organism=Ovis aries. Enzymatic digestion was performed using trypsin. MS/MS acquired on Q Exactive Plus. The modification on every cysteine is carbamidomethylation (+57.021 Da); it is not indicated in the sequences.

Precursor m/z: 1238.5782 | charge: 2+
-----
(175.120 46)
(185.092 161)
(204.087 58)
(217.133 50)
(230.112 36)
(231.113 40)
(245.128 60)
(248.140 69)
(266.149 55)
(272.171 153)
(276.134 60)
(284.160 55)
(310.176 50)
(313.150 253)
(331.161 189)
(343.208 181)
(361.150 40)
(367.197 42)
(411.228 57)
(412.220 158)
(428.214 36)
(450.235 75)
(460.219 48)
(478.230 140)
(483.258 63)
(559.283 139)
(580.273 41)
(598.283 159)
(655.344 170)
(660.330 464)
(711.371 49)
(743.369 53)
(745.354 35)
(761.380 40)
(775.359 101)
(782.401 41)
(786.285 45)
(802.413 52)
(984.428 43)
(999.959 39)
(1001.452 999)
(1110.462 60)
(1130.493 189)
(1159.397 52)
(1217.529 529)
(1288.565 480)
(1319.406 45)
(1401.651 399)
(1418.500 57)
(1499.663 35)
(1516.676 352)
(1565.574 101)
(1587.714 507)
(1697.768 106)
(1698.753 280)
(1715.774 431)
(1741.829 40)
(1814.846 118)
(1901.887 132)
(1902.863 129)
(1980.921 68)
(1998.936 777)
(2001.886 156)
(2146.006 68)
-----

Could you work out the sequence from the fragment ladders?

In neutral form, the 2+ precursor at m/z 1238.5782 has a mass of 2475.142 Da.

y ladder, read from the C-terminal end, beginning with water plus a proton (19.018):
y1 175.120: +156.102 = R
y2 272.171: +97.051 = P
y3 343.208: +71.037 = A
y5 559.283: +216.075 = a gap, perhaps D + T, or E + S
y6 660.330: +101.047 = T
y7 775.359: +115.029 = D
y9 1001.452: +226.093 = a gap, perhaps E + P
y10 1130.493: +129.041 = E
y11 1217.529: +87.036 = S
y12 1288.565: +71.036 = A
y13 1401.651: +113.086 = L/I
y14 1516.676: +115.025 = D
y15 1587.714: +71.038 = A
y16 1715.774: +128.060 = Q
y17 1814.846: +99.072 = V
y18 1901.887: +87.041 = S
y19 1998.936: +97.049 = P
y20 2146.006: +147.070 = F
Between the last y ion and the whole peptide (MH+): 330.14 = an unassigned stretch

Stepping through the b ions from the N-terminus, beginning from a proton (1.007):
b? 331.161: +330.154 = an unassigned stretch
b? 478.230: +147.069 = F
b? 761.380: +283.150 = a gap, perhaps P + W

Together the steps give [gap 330.154]FPSVQADLASE[gap 226.093]DT[gap 216.075]APR, with each open stretch written as its mass. L is written for L/I.

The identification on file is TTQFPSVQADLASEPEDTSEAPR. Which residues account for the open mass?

330.154 = TTQ (calculated 330.154)
226.093 = PE (calculated 226.095)
216.075 = SE (calculated 216.075)
Total: 2475.140 Da calculated, 2475.142 Da from the precursor.

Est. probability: 99%
Peak identities: 175.120 -> y1; 185.092 -> b2-H2O; 217.133 -> internal-FP-CO; 230.112 -> internal-TQ; 245.128 -> internal-FP; 248.140 -> internal-QF-CO; 266.149 -> internal-PSV-H2O; 272.171 -> y2; 276.134 -> internal-QF; 284.160 -> internal-PSV; 313.150 -> b3-H2O; 331.161 -> b3; 343.208 -> y3; 412.220 -> internal-PSVQ; 428.214 -> internal-QADL; 450.235 -> a4; 460.219 -> b4-H2O; 478.230 -> b4; 483.258 -> internal-PSVQA; 559.283 -> y5; 598.283 -> internal-PSVQAD; 660.330 -> y6; 743.369 -> b7-H2O; 761.380 -> b7; 775.359 -> y7; 984.428 -> y9-NH3; 999.959 -> y19++; 1001.452 -> y9; 1130.493 -> y10; 1217.529 -> y11; 1288.565 -> y12; 1401.651 -> y13; 1499.663 -> y14-NH3; 1516.676 -> y14; 1587.714 -> y15; 1697.768 -> y16-H2O; 1698.753 -> y16-NH3; 1715.774 -> y16; 1814.846 -> y17; 1901.887 -> y18; 1980.921 -> y19-H2O; 1998.936 -> y19; 2146.006 -> y20